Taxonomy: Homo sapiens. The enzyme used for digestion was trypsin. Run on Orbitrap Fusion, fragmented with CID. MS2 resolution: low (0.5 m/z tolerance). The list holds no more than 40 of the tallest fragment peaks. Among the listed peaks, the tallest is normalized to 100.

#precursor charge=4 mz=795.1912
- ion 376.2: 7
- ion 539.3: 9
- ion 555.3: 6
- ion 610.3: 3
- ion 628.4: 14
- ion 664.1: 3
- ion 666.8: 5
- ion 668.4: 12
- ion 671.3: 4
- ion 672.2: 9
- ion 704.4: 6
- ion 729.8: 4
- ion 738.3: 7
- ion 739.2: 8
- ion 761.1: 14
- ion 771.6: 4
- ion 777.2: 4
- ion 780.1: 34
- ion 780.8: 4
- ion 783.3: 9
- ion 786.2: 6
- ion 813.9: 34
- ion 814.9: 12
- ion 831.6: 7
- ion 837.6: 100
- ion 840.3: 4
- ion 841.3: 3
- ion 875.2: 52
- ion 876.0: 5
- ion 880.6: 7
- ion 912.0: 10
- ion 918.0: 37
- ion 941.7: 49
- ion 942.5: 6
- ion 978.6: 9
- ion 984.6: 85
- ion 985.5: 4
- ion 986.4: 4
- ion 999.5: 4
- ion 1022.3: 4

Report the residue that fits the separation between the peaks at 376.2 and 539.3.
A residue mass of 163.1, that of tyrosine (Y), matches the observed gap of 163.1.

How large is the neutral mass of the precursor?
In daltons, 3176.736, from (m/z − 1.00728) × 4.

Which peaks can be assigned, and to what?
  376.2 y1+ +K(+229.16)
  539.3 y2+ +Y
  610.3 y3+ +A
  628.4 y14+++
  999.5 y15++ +D
  780.1 y19+++
  813.9 y20+++ +T
  837.6 y21+++ +A
  875.2 y22+++ +I
  918.0 y23+++ +Q
  984.6 y25+++ +EA
  555.3 b5+
  668.4 b6+ +I
  840.3 b8+ +AT
  978.6 y25-H2O+++
  761.1 y18+++ or b15++
  941.7 y24+++ or y14++

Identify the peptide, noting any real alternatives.
LLEAQIATGGIIDPEESHRLPVEVAYK(+229.16)
Confidence in the match: very high

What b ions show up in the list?
b5, b6 and b8.

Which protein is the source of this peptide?
Plectin (PLEC, Q15149), residues 4179 to 4205.

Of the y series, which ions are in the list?
y1, y2, y3, y14, y15, y19, y20, y21, y22, y23 and y25.